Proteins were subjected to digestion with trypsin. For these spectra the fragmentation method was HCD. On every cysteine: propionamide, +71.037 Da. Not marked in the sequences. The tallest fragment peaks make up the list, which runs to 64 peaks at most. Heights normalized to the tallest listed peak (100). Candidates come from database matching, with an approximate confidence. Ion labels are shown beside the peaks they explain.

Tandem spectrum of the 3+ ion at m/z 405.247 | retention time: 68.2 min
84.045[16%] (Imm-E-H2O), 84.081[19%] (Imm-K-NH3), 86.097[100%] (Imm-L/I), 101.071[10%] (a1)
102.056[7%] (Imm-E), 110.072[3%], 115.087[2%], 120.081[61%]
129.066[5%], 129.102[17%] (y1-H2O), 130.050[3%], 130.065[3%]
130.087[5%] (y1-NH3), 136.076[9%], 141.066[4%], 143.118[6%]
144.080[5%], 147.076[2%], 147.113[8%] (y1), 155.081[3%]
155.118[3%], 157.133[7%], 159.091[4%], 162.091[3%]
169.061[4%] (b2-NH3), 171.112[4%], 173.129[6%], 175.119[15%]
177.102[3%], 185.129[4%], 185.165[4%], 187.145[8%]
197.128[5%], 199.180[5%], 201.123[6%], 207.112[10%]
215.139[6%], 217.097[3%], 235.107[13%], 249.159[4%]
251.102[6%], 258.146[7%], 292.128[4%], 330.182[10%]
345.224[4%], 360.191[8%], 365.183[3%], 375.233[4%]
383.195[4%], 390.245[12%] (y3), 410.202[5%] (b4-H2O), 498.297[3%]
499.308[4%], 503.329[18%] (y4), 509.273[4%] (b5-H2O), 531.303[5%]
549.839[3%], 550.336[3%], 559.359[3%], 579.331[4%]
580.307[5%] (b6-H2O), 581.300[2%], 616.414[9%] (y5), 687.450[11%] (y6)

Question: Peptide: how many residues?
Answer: Residues: 11.

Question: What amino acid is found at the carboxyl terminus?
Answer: Lysine, K.

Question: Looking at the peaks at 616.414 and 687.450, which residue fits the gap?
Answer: Here the gap is 71.036, a match for alanine (A) with its residue mass of 71.037.

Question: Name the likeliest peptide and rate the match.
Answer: QGEIVALISRK
Probability: 99%
Other contenders: nothing close

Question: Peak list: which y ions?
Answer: y1, y3, y4, y5 and y6.

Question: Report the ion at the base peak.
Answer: m/z: 86.097 | Ion: Imm-L/I | Description: the immonium ion of leucine or isoleucine

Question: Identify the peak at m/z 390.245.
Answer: Peak m/z 390.245 -> y3: the last 3 residues (SRK), charge 1+.